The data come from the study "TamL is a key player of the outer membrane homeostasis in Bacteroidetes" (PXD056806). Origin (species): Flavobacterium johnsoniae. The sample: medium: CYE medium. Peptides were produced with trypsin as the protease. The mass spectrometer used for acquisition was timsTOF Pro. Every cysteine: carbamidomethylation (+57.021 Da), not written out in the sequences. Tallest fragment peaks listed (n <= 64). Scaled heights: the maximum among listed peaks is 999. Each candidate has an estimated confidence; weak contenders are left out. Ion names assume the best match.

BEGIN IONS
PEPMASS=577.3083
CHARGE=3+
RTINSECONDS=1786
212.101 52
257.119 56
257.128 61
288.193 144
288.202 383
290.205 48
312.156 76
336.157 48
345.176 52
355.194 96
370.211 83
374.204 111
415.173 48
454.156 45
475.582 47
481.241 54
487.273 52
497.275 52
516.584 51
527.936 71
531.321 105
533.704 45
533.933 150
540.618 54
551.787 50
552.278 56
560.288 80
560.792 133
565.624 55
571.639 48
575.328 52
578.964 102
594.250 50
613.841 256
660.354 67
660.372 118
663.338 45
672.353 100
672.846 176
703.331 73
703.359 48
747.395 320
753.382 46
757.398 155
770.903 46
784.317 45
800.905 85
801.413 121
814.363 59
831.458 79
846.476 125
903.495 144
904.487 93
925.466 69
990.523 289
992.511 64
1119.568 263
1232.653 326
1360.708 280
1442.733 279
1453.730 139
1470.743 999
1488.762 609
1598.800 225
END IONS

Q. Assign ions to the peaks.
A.
288.202: y2 +IR
531.321: y4 +KD
660.372: y5 +E
747.395: y6 +S
374.204: y6(2+)
846.476: y7 +V
903.495: y8 +G
990.523: y9 +S
1119.568: y10 +E
560.288: y10(2+)
1232.653: y11 +I
1360.708: y12 +Q
1488.762: y13 +Q
370.211: b3 +LQQ
1442.733: b13
672.353: y12-NH3(2+)
1470.743: y13-H2O
1598.800: y14-H2O
481.241: b4-NH3
571.639: prec-NH3(3+)
345.176: int(SEK)

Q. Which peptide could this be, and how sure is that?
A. LQQQIESGVSEKDIR [0.99]

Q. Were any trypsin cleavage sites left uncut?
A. 1, C-terminal to K12.

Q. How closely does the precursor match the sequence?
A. Calculation gives m/z 577.3075, hence an error of +1.4 ppm.

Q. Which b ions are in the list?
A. b3 and b13.

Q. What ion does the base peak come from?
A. The peak at m/z 1470.743 is assigned to y13-H2O, which represents the last 13 residues (QQIESGVSEKDIR), charge 1+ after loss of water.